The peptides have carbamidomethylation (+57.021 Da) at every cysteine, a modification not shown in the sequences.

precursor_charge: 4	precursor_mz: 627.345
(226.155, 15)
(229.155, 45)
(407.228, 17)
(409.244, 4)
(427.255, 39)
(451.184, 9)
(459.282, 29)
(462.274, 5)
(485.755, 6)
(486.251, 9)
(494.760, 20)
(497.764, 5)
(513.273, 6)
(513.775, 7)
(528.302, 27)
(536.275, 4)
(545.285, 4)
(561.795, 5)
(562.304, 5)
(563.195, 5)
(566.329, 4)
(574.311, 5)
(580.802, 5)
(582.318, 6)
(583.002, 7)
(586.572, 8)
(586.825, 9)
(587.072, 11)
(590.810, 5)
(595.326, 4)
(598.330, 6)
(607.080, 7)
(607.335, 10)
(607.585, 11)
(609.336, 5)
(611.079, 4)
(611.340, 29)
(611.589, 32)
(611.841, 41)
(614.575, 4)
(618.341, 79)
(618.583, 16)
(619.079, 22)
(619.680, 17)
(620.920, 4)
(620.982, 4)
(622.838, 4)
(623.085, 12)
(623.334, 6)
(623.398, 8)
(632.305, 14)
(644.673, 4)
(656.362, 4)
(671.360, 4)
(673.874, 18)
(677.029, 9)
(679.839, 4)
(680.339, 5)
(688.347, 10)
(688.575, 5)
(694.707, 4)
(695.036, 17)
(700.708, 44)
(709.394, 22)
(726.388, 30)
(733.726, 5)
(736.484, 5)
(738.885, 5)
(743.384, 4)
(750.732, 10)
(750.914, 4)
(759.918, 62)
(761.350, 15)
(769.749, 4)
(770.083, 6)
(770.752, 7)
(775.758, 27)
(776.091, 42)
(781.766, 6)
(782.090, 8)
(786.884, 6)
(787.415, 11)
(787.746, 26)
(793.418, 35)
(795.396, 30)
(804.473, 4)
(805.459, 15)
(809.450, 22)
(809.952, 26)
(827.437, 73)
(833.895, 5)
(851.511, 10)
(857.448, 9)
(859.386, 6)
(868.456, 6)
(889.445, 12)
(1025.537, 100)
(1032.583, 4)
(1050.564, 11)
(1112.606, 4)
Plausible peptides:
  KQVM[Oxidation]EEKVTATNVDIARVAPKY (0.90)
Modifications: oxidation on M4
Molecular formula: C109H184N30O35S
Cleavages seen: 15 of 21
Protein match: Proteasome subunit alpha type (CHLRE_17g724350v5, A8J6K9)
Taxon: Chlamydomonas reinhardtii
Neutral mass: 2505.351 Da
Interpreted peaks: 407.228 (y3), 459.282 (y8^2), 485.755 (b8-H2O^2), 486.251 (b8-NH3^2), 494.760 (b8^2), 536.275 (b9-H2O^2), 545.285 (b9^2), 566.329 (y10^2), 580.802 (b10^2), 611.340 (p-CH4SO^4), 611.589 (p-CH4SO^4 13C), 611.841 (p-CH4SO^4 13C2), 622.838 (p-H2O^4), 623.085 (p-NH3^4), 623.334 (p-NH3^4 13C), 632.305 (b5), 673.874 (y12^2), 677.029 (b18^3), 679.839 (b12-NH3^2), 680.339 (b12-NH3^2 13C), 688.347 (b12^2), 700.708 (b19^3), 709.394 (y13^2), 750.732 (y20^3), 750.914 (y14-H2O^2), 759.918 (y14^2), 761.350 (b6), 775.758 (b21^3), 776.091 (b21^3 13C), 786.884 (b14-NH3^2), 793.418 (y21^3), 795.396 (b14^2), 804.473 (y7), 809.450 (y15^2), 809.952 (y15^2 13C), 889.445 (b7), 1032.583 (y9), 1050.564 (b19^2)

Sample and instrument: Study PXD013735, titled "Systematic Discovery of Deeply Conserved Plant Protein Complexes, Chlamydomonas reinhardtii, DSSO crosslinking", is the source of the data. This one is from Chlamydomonas reinhardtii. Sample conditions: run type: fraction series; strain: UTEX 90; material: whole-cell native extract; treatment: DSSO crosslinking (0.5 mM, 1 hour); extract: size exclusion chromatography fraction of native extract; fraction: SEC fraction 16. The protein sample was treated with chymotrypsin for digestion. The instrument in this experiment was Orbitrap Fusion Lumos; ions were fragmented by CID.